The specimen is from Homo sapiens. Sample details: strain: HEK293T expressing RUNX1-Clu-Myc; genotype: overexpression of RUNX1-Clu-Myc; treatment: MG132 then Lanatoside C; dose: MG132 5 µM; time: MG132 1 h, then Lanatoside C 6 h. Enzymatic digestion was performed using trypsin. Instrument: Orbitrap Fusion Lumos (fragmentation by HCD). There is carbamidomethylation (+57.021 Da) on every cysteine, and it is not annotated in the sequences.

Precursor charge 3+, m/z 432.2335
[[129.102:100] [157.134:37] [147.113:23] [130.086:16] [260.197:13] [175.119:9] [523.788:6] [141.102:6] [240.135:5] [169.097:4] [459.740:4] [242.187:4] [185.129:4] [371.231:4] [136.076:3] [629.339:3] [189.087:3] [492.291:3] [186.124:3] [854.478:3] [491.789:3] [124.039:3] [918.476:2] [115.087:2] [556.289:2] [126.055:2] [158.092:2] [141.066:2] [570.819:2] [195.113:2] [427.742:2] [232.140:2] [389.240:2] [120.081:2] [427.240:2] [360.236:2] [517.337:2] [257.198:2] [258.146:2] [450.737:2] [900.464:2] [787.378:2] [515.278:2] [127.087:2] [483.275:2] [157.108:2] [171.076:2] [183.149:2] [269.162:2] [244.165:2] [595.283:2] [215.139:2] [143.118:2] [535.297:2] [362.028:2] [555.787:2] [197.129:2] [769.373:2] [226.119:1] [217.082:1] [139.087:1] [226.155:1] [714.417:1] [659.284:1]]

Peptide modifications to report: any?
Yes, specifically oxidation on M5 and oxidation on M7.

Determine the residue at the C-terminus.
K = lysine.

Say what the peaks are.
147.113 is y1 +K; 260.197 is y2 +I; 389.240 is y3 +E; 517.337 is y4 +K; 555.787 is y9++; 185.129 is b2 +AL; 129.102 is y1-H2O; 130.086 is y1-NH3; 242.187 is y2-H2O; 371.231 is y3-H2O; 714.417 is y6-CH4SO; 918.476 is y8-CH4SO; 523.788 is y9-CH4SO++; 157.134 is a2

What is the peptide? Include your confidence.
ALKGM(+15.99)NM(+15.99)KEIK
How sure: confident
Next best: none